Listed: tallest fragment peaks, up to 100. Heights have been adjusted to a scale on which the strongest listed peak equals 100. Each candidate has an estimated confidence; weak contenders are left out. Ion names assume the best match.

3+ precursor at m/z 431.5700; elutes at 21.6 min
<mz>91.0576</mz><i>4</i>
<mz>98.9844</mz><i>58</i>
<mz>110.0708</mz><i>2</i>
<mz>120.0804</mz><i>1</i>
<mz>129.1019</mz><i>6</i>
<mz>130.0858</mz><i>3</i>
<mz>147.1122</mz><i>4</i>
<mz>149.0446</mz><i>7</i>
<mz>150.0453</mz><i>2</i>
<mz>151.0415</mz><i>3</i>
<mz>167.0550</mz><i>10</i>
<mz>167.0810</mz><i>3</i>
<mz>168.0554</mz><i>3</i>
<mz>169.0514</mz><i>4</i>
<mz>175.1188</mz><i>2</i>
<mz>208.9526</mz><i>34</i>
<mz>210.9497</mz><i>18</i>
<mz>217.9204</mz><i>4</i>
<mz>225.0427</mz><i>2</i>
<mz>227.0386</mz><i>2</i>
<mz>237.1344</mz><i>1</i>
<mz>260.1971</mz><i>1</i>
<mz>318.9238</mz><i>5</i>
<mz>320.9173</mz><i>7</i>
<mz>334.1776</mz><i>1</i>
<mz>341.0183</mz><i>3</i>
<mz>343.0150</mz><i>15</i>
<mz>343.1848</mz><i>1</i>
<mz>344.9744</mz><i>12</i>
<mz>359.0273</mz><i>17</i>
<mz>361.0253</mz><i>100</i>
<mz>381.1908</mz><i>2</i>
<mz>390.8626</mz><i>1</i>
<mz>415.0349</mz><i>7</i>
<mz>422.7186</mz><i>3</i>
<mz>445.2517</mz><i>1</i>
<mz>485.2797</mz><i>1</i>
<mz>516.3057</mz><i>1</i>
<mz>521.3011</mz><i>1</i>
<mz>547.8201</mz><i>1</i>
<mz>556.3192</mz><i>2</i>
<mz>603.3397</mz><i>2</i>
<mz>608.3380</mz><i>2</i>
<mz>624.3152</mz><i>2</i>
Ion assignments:
y1 +K: 147.1122
y2 +L: 260.1971
y4 +FN: 521.3011
y5 +S: 608.3380
b5: 556.3192
b6²⁺ +E: 343.1848
y1-H2O: 129.1019
y1-NH3: 130.0858
b6-H2O²⁺: 334.1776
F immonium: 120.0804
Peptide: AAREKESFNLK (0.90)
Modified residues: none
Molecular formula: C56H93N17O18
Calculated monoisotopic mass: 1291.6884 Da
Share of listed intensity explained: 7%
Protein: E3 ubiquitin-protein ligase BRE1B (Rnf40, Q3U319)
Residues: 896-906
Species: Mus musculus
Neutral mass: 1291.688 Da

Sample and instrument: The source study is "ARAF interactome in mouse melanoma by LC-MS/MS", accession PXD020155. The sample comes from Mus musculus. Recorded for this sample: strain: NRAS-mutated mouse melanoma cells; material: cultured melanoma cells; medium: HAM F-12 with 10% fetal bovine serum; extract: anti-ARAF immunoprecipitation, on-bead tryptic digest. The sample was digested using trypsin. Acquired on Q Exactive HF-X with HCD.